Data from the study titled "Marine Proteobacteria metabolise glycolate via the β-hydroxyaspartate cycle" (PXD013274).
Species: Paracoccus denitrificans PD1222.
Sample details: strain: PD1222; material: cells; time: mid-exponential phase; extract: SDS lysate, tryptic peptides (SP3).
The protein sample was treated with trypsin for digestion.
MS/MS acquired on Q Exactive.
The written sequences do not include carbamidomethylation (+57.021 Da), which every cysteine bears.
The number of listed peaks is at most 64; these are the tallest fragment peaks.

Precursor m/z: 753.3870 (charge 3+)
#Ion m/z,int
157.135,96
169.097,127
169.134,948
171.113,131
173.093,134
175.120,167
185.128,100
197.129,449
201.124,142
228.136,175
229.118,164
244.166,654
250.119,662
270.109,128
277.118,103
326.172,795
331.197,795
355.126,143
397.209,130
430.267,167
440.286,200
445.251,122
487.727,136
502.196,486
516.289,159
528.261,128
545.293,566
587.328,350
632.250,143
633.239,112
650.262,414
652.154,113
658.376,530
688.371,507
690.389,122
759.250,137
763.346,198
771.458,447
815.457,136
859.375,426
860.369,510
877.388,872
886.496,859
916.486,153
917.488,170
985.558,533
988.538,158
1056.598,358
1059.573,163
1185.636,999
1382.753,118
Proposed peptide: QAGDFMLNPVEAVDLIDVSPK [99%]
Modified residues: none; Calculated mass: 2257.1300 Da; Precursor mass error: +4.0 ppm; Matched intensity: 74%; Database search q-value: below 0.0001; Protein: DNA-directed RNA polymerase subunit beta (rpoB, A1B015); Position in protein: 662-682; Neutral mass: 2257.139 Da
Marked peaks: y2 (244.166) | y3 (331.197) | y4 (430.267) | y5 (545.293) | y6 (658.376) | y7 (771.458) | y8 (886.496) | y9 (985.558) | y10 (1056.598) | y11 (1185.636) | b6 (650.262) | b7 (763.346) | b8 (877.388) | y5-NH3 (528.261) | b4-NH3 (355.126) | b5-NH3 (502.196) | b6-H2O (632.250) | b6-NH3 (633.239) | b8-H2O (859.375) | b8-NH3 (860.369) | PV-CO internal (169.134) | AV internal (171.113) | PV internal (197.129) | VE-CO internal (201.124) | LN internal (228.136) | VE internal (229.118) | PVE internal (326.172) | PVEA internal (397.209)